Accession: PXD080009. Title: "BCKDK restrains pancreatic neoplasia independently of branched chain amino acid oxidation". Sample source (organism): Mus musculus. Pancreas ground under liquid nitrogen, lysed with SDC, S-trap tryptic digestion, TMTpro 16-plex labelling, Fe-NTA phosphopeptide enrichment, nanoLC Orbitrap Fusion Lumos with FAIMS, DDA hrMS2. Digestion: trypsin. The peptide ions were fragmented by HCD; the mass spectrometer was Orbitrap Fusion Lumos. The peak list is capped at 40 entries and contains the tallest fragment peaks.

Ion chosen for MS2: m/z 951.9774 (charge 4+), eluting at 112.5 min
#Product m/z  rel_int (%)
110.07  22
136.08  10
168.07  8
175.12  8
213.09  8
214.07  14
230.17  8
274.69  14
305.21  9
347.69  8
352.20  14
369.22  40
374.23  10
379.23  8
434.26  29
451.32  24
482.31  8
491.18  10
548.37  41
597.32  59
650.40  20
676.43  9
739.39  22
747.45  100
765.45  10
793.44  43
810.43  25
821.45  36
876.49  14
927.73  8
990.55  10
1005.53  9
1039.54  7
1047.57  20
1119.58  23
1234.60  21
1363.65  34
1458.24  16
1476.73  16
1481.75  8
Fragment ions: 175.12 is y1 +R; 369.22 is y3 +PP; 482.31 is y4 +L; 650.40 is y6 +PA; 747.45 is y7 +P; 374.23 is y7^2+; 876.49 is y8 +E; 1005.53 is y9 +E; 1119.58 is y10 +N; 1234.60 is y11 +D; 1363.65 is y12 +E; 1476.73 is y13 +L; 434.26 is b1 +[+304.2071]-E; 597.32 is b2 +Y; 793.44 is b4 +PV; 1039.54 is b15^2+; 352.20 is y3-NH3; 821.45 is b12-H3PO4^2+; 990.55 is b15-H3PO4^2+; 1047.57 is b16-H3PO4^2+; 765.45 is a4; 379.23 is int PPAL; 110.07 is imm H; 136.08 is imm Y; 305.21 is tag ion
Peptide call: [+304.2071]-EYPVPSLPTRQS[+79.9663]PLQNHLEDNEEPPALPPR, possible, 55%; alternatively [+304.2071]-EYPVPS[+79.9663]LPTRQSPLQNHLEDNEEPPALPPR, possible, 40%
The site of the modification is ambiguous.
Protein match: Hematopoietic lineage cell-specific protein (Hcls1, P49710)
Protein positions: 322-351
Protein's organism: Mus musculus
Observed mass: 3803.880 Da